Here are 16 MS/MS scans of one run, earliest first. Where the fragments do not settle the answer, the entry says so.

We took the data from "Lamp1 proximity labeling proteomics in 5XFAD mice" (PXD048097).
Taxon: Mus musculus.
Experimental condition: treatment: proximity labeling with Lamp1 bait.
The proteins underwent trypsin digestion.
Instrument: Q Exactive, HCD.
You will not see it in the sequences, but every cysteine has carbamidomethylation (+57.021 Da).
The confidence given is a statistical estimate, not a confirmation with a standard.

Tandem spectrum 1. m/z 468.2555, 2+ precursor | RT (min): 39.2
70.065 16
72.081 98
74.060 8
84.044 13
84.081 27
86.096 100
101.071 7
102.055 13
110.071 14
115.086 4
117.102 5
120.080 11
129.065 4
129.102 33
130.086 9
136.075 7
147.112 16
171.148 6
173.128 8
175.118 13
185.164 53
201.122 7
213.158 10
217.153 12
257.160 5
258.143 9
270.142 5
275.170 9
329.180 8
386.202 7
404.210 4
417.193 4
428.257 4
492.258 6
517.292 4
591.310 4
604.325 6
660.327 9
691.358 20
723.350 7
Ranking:
1. VLSQFGER (long shot)
2. SERSSIQK selected as M+1 (long shot)
3. VLSM(ox)SNLR (long shot)
Measured neutral mass: 934.496 Da
Matched peaks under the best match: 72.081 -> immonium V, 84.044 -> immonium E-18, 86.096 -> immonium L/I, 101.071 -> immonium Q, 102.055 -> immonium E, 120.080 -> immonium F, 173.128 -> int. LS-28, 175.118 -> y1, 185.164 -> a2, 201.122 -> int. LS, 213.158 -> b2, 329.180 -> int. LSQ, 428.257 -> b4, 723.350 -> y6

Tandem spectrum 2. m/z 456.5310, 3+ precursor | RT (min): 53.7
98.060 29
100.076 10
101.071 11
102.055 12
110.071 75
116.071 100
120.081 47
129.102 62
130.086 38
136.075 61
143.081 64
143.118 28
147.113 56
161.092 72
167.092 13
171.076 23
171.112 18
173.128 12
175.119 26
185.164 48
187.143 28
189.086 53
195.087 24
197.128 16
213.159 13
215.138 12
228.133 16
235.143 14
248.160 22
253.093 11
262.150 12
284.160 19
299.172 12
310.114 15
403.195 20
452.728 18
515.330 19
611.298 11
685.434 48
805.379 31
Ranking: no confident match
Measured neutral mass: 1366.571 Da

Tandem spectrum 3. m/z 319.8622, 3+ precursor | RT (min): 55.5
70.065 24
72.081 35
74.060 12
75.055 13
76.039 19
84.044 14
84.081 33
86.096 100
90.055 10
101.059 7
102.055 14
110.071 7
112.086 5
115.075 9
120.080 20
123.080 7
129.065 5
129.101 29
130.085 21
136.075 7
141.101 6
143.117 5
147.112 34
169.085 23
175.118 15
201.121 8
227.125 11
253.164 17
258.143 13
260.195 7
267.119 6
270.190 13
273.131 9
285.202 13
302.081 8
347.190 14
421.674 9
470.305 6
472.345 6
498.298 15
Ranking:
1. LRVELAEK (toss-up)
Measured neutral mass: 956.565 Da
Matched peaks: 72.081 -> immonium V, 74.060 -> y1(2+), 84.044 -> immonium E-18, 84.081 -> immonium K-17, 86.096 -> immonium L/I, 102.055 -> immonium E, 112.086 -> immonium R-17, 129.101 -> y1-18, 130.085 -> y1-17, 147.112 -> y1, 253.164 -> b2-17, 258.143 -> y2-18, 270.190 -> b2, 347.190 -> y3, 470.305 -> a4, 498.298 -> b4

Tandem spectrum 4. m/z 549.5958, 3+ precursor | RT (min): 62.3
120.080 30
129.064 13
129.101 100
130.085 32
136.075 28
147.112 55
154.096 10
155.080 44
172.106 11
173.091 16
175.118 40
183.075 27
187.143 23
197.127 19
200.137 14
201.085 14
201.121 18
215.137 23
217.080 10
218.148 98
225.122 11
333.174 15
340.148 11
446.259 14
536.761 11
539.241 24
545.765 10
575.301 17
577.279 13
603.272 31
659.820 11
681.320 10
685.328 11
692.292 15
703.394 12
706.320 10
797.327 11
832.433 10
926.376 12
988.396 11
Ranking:
1. QAELDEEEKEIDAK (near certain)
Precursor error: -1.6 ppm; Explained intensity: 64%; Measured neutral mass: 1645.766 Da
Matched peaks: 129.101 -> y1-18, 130.085 -> y1-17, 147.112 -> y1, 172.106 -> a2, 173.091 -> int. AE-28, 183.075 -> b2-17, 200.137 -> y2-18, 201.085 -> int. AE, 201.121 -> y2-17, 218.148 -> y2, 333.174 -> y3, 446.259 -> y4, 536.761 -> y9-18(2+), 539.241 -> b5-18, 545.765 -> y9(2+), 575.301 -> y5, 603.272 -> y10(2+), 659.820 -> y11(2+), 703.394 -> y6, 706.320 -> b12-18(2+), 797.327 -> b7-18, 832.433 -> y7, 926.376 -> b8-18

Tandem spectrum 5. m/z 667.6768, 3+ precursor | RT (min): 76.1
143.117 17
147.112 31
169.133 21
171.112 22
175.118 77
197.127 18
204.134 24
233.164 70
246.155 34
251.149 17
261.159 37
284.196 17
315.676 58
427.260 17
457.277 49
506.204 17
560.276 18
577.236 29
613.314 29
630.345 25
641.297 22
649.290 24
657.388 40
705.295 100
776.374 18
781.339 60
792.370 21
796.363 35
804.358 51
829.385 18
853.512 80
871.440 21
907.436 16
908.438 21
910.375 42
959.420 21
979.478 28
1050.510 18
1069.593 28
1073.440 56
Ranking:
1. RM(ox)SDAQVQTDPVSIGPVGK (near certain)
Precursor error: +4.4 ppm; Explained intensity: 39%; Measured neutral mass: 2000.009 Da
Matched peaks: 147.112 -> y1, 204.134 -> y2, 427.260 -> y9(2+), 457.277 -> y5, 506.204 -> b4, 577.236 -> b5, 641.297 -> b6-64, 657.388 -> y7, 705.295 -> b6, 776.374 -> a7, 792.370 -> b15-18(2+), 804.358 -> b7, 853.512 -> y9, 1069.593 -> y11

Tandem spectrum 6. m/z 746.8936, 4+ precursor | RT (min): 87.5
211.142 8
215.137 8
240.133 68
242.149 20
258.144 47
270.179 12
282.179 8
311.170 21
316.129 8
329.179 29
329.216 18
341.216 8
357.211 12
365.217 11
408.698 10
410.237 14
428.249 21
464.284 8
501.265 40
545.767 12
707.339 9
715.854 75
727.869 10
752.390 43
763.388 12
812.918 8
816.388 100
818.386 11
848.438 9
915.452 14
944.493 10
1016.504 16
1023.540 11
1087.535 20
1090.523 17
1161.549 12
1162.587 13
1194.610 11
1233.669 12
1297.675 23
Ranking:
1. VSAVAVAPTSVHSSVGHTPIATVPAM(ox)PQEK (very likely)
Precursor error: +0.5 ppm; Explained intensity: 67%; Measured neutral mass: 2983.545 Da
Matched peaks: 211.142 -> int. PI, 240.133 -> b3-18, 242.149 -> int. AVA, 258.144 -> b3, 270.179 -> int. VAV, 282.179 -> int. PIA, 316.129 -> int. PAM(ox), 329.179 -> int. SAVA, 329.216 -> a4, 341.216 -> int. AVAV, 357.211 -> b4, 408.698 -> y7(2+), 410.237 -> b5-18, 428.249 -> b5, 501.265 -> y4, 752.390 -> y7-64, 816.388 -> y7, 915.452 -> y8, 1016.504 -> y9, 1023.540 -> y10-64, 1087.535 -> y10, 1297.675 -> y12

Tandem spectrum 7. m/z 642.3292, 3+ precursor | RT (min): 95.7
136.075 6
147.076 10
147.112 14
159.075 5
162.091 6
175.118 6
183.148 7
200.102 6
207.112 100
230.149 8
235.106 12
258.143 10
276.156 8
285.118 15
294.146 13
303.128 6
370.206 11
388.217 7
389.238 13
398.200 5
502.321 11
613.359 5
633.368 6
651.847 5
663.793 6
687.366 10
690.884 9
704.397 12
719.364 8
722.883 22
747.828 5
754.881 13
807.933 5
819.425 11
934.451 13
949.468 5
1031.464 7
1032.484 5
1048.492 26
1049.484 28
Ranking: not identified
Measured neutral mass: 1923.966 Da
Several fragments fit a peptide of similar m/z: SFNDDAMLIEK [z=2] - 147.112 -> y1, 235.106 -> b2, 276.156 -> y2, 389.238 -> y3, 502.321 -> y4, 633.368 -> y5, 704.397 -> y6, 819.425 -> y7, 934.451 -> y8, 1048.492 -> y9

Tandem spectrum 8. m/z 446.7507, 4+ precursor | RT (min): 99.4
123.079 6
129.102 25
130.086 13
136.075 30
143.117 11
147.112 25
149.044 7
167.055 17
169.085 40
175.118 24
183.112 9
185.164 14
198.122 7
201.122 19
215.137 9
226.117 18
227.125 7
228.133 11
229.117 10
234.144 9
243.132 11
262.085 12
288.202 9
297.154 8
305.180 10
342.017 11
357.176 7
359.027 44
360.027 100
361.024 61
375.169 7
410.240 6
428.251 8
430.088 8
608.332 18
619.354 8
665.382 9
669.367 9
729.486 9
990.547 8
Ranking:
1. GGLEVLPQALHNHLASK (near certain)
Precursor error: -0.2 ppm; Explained intensity: 23%; Measured neutral mass: 1782.974 Da
Matched peaks: 129.102 -> y1-18, 130.086 -> y1-17, 147.112 -> y1, 201.122 -> y4-17(2+), 228.133 -> b3, 234.144 -> y2, 305.180 -> y3, 357.176 -> b4, 608.332 -> y11(2+), 669.367 -> y6, 990.547 -> y9

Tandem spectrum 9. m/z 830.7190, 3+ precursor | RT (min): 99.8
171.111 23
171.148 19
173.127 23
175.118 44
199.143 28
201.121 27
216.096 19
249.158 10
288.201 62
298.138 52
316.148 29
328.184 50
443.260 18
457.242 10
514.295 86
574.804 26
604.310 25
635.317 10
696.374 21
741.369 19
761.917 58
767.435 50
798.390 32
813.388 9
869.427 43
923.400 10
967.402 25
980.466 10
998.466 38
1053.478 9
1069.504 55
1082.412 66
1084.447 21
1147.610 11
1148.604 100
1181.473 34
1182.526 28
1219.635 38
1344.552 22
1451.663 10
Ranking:
1. GIGGM(ox)KPSM(ox)SDTNLAEAGHFFYK (very likely)
Precursor error: -0.1 ppm; Explained intensity: 20%; Measured neutral mass: 2489.135 Da
Matched peaks: 171.111 -> b2, 457.242 -> y3, 604.310 -> y4, 741.369 -> y5, 798.390 -> y6, 869.427 -> y7, 980.466 -> y8-18, 998.466 -> y8, 1069.504 -> y9

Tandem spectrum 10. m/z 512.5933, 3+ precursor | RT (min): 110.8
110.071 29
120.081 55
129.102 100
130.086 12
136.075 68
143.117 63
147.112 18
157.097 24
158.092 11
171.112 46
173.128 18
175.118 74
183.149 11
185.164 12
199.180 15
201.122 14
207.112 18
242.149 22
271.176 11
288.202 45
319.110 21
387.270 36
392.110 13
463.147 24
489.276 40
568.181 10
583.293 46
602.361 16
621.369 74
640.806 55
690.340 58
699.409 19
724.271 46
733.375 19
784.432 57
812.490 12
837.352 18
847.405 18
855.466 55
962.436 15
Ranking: not identified
Measured neutral mass: 1534.758 Da

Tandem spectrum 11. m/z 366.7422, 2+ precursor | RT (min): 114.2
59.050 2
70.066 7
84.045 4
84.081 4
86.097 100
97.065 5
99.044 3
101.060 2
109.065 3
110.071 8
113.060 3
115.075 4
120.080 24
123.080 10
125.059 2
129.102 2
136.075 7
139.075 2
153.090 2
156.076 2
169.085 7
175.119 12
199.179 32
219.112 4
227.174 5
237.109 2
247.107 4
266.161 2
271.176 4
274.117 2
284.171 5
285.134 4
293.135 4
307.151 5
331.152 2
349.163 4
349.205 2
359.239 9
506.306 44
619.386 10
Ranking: none found
Measured neutral mass: 731.470 Da

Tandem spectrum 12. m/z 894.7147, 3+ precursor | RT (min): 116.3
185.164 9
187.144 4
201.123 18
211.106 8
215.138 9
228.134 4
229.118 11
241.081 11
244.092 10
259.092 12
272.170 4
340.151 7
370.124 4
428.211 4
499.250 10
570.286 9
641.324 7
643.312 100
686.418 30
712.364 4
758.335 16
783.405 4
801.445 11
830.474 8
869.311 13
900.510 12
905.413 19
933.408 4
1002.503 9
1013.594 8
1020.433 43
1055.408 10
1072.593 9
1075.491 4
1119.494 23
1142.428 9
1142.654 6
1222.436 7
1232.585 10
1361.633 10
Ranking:
1. EVEETDEM(ox)DQVELVDFDPNQER (very likely)
Precursor error: -2.4 ppm; Explained intensity: 61%; Measured neutral mass: 2681.122 Da
Matched peaks: 201.123 -> a2, 211.106 -> b2-18, 228.134 -> int. QV, 229.118 -> b2, 241.081 -> int. EE-18, 244.092 -> int. DQ, 259.092 -> int. EE, 340.151 -> b3-18, 643.312 -> y5, 758.335 -> y6, 905.413 -> y7, 1020.433 -> y8, 1119.494 -> y9, 1222.436 -> b10, 1232.585 -> y10, 1361.633 -> y11

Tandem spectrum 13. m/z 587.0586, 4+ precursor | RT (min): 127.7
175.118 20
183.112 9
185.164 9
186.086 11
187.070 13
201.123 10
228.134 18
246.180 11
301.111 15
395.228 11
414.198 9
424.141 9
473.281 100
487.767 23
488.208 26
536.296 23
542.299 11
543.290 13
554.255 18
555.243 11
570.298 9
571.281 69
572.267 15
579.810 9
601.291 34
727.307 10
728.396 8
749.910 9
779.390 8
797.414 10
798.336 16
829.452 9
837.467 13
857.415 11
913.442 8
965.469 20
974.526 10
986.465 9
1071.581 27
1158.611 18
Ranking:
1. LDNASAFQGAVISPHYDSLLVK (very likely)
Precursor error: -0.4 ppm; Explained intensity: 35%; Measured neutral mass: 2344.205 Da
Matched peaks: 201.123 -> a2, 228.134 -> int. GAV, 246.180 -> y2, 301.111 -> int. DNA, 414.198 -> b4, 487.767 -> y8(2+), 536.296 -> y9(2+), 554.255 -> b6-18, 555.243 -> b6-17, 572.267 -> b6, 579.810 -> y10(2+), 749.910 -> y14(2+), 837.467 -> y7, 974.526 -> y8, 1071.581 -> y9, 1158.611 -> y10
Likely also present: RTDDIPVWDQEFLK [z=3] - 488.208 -> b4, 601.291 -> b5, 779.390 -> y6, 797.414 -> b7, 965.469 -> y7

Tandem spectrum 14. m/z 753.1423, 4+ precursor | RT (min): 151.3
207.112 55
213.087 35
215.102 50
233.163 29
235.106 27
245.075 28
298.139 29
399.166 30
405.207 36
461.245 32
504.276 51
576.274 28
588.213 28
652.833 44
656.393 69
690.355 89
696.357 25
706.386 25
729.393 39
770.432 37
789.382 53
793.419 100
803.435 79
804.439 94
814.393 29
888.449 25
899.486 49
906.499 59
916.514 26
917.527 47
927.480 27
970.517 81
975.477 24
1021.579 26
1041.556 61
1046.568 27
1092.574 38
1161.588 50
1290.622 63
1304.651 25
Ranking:
1. SFQGPVLIGSAQGGVNIEDVAAENPEAIVK (toss-up)
Measured neutral mass: 3008.540 Da
Matched peaks: 207.112 -> a2, 235.106 -> b2, 298.139 -> int. PEA, 656.393 -> y6, 729.393 -> b7, 770.432 -> y7, 899.486 -> b9, 970.517 -> y9, 1041.556 -> y10
Likely also present: DVEDEILWVTER [z=2] - 215.102 -> b2, 405.207 -> y3, 504.276 -> y4, 588.213 -> b5, 690.355 -> y5, 803.435 -> y6, 916.514 -> y7

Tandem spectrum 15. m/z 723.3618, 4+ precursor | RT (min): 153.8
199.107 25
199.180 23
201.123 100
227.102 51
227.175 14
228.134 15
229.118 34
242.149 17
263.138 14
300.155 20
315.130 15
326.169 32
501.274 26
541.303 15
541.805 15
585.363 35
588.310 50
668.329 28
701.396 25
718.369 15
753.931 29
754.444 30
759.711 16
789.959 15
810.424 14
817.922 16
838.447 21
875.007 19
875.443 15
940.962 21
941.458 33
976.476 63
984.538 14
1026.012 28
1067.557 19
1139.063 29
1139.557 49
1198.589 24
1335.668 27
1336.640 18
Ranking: none found
Measured neutral mass: 2889.418 Da

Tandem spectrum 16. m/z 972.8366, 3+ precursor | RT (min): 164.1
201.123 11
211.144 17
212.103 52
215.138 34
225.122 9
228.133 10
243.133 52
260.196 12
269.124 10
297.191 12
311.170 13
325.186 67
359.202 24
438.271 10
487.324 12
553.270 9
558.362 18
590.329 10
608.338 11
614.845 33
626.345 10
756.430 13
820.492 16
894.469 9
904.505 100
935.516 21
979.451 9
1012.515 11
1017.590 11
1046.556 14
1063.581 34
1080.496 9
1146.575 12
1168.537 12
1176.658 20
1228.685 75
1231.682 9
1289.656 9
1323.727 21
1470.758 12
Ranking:
1. ISTPLNPGNPVNNQM(ox)FIQDYVANLLK (very likely)
Precursor error: +1.0 ppm; Explained intensity: 38%; Measured neutral mass: 2915.488 Da
Matched peaks: 201.123 -> b2, 260.196 -> y2, 269.124 -> int. NPG, 311.170 -> int. NPV, 325.186 -> int. PLN, 487.324 -> y4, 553.270 -> int. PVNNQ, 558.362 -> y5, 608.338 -> b6-18, 626.345 -> b6, 820.492 -> y7, 894.469 -> b9, 935.516 -> y8, 1046.556 -> y9-17, 1063.581 -> y9, 1176.658 -> y10, 1323.727 -> y11, 1470.758 -> y12